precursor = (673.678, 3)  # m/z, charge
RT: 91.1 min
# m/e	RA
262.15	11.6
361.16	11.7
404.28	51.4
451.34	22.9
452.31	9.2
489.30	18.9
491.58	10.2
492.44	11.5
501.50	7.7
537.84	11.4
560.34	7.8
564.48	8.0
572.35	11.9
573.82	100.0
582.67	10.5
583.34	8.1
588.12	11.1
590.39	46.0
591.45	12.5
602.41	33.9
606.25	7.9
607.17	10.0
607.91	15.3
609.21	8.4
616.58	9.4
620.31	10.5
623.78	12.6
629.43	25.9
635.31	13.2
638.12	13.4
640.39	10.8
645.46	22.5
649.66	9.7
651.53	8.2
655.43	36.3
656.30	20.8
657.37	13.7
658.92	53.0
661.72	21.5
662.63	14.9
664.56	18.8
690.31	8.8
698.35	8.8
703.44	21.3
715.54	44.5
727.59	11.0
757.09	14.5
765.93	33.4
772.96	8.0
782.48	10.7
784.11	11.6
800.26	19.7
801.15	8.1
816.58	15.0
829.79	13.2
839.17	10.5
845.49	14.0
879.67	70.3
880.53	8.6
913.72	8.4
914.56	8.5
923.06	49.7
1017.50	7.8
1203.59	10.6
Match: (tmtpro)-FDMFGDGELLTQVSR, high, 99%
Modified residues: a TMTpro tag on the N-terminus; Elemental formula: C83[13C]7H140N20[15N]2O28S; Monoisotopic mass: 2018.0104 Da; Cleavages seen: 11 of 14; Taxon: Homo sapiens
Annotated peaks:
* 879.67 = b(13)++
* 658.92 = b(9)++
* 923.06 = b(14)++
* 590.39 = y(5)+
* 715.54 = b(10)++
* 602.41 = b(8)++
* 765.93 = b(11)++
* 661.72 = y(12)++
* 703.44 = y(6)+
* 489.30 = y(4)+
* 816.58 = y(7)+
* 757.09 = b(11)-H2O++
* 845.49 = b(4)+
* 591.45 = y(5)+ M+1
* 572.35 = y(5)-H2O+
* 361.16 = y(3)+
* 262.15 = y(2)+
* 537.84 = b(7)++
* 588.12 = y(11)++
* 1203.59 = b(8)+
* 698.35 = b(3)+
* 1017.50 = b(6)+

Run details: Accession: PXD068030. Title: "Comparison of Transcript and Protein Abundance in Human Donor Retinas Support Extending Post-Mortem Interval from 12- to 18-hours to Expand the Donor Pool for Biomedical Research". Sampled organism(s): Homo sapiens. Sample conditions: material: retina (macular punch inferior to fovea); mixed in multiplex: post-mortem interval 12 h and 18 h, 7 donors; fraction: high pH fraction 29% acetonitrile. Enzyme used for proteolysis: trypsin. Instrument: Orbitrap Eclipse (fragmentation by CID). Low-resolution MS/MS; allow 0.5 m/z on fragment masses.